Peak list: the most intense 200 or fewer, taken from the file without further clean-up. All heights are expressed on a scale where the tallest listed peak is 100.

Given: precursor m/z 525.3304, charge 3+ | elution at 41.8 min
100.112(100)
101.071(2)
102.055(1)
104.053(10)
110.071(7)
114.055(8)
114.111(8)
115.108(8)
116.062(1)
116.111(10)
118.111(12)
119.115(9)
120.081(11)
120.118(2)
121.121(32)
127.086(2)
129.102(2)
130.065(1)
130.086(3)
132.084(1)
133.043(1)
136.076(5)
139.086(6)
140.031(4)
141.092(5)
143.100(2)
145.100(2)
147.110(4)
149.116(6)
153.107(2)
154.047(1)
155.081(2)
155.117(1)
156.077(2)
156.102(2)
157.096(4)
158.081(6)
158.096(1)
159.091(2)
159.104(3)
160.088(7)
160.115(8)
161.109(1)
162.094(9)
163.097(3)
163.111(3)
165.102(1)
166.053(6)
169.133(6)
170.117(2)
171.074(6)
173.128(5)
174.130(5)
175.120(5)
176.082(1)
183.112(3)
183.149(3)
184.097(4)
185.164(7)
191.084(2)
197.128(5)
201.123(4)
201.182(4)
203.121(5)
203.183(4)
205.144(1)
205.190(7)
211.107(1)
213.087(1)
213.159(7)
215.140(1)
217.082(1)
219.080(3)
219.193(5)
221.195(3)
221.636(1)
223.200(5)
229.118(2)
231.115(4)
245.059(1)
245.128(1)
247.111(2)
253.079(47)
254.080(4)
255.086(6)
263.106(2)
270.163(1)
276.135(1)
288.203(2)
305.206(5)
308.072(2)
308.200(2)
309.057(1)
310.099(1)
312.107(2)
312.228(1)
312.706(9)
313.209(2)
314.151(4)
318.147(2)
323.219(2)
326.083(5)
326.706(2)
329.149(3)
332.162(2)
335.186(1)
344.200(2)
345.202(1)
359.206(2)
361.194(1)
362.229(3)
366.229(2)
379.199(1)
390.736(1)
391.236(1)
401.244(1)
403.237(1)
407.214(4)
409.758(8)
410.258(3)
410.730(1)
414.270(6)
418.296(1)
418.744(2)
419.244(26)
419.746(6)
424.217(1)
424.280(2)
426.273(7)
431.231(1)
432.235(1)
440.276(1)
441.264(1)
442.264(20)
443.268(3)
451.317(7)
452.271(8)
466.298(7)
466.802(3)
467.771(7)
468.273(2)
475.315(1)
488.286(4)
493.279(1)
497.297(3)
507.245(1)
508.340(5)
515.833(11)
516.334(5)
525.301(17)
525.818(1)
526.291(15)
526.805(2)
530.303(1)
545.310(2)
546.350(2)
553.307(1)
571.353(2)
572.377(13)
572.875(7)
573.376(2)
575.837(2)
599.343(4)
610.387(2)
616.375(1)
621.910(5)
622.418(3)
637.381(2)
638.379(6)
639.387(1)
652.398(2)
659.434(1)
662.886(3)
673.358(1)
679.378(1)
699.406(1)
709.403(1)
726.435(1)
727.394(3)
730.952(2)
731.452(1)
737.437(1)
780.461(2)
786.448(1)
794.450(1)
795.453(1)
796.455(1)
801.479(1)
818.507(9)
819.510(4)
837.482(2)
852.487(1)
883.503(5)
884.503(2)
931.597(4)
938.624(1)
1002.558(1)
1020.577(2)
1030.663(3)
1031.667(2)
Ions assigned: tag reporter = 121.121, y7(2+) = 572.377, tag reporter = 118.111, y6(2+) = 515.833, tag reporter = 116.111, Imm-M = 104.053, tag reporter = 119.115, y4 = 818.507, tag reporter = 114.111, tag reporter = 115.108, y4(2+) = 409.758, y5(2+) = 466.298, y7(2+) 13C = 572.875, y6(2+) 13C = 516.334, y8(2+) = 621.910, a2 = 173.128, y1 = 175.120, b3-18 = 314.151, b2 = 201.123, y4 13C = 819.510, y5 = 931.597, b2-18 = 183.112, y5(2+) 13C = 466.802, y4(2+) 13C = 410.258, y6 = 1030.663, b3 = 332.162, y7(2+) 13C2 = 573.376, y10(2+) = 730.952, tag reporter = 120.118, y6 13C = 1031.667, b4 = 431.231, y10(2+) 13C = 731.452, a4 = 403.237, y4-17 = 801.479, y4-17(2+) = 401.244
Top candidate: LSMVIVLPNK[iTRAQ8plex]R, confident
Modified residues: an iTRAQ 8-plex tag on K10; Elemental formula: C64[13C]7H128N19[15N]O17S; Calculated monoisotopic mass: 1572.9692 Da; Intensity explained: 23%; Bond coverage: 8 of 10; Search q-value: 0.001; Neutral mass: 1572.969 Da; Order taken from the database: P8-K10

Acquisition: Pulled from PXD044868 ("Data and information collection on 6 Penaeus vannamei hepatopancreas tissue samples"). Origin (species): Penaeus vannamei. Sample conditions: material: hepatopancreas; treatment: white spot syndrome virus infection; time: 12 h post infection. Protease for the digest: trypsin. The instrument used was Q Exactive HF.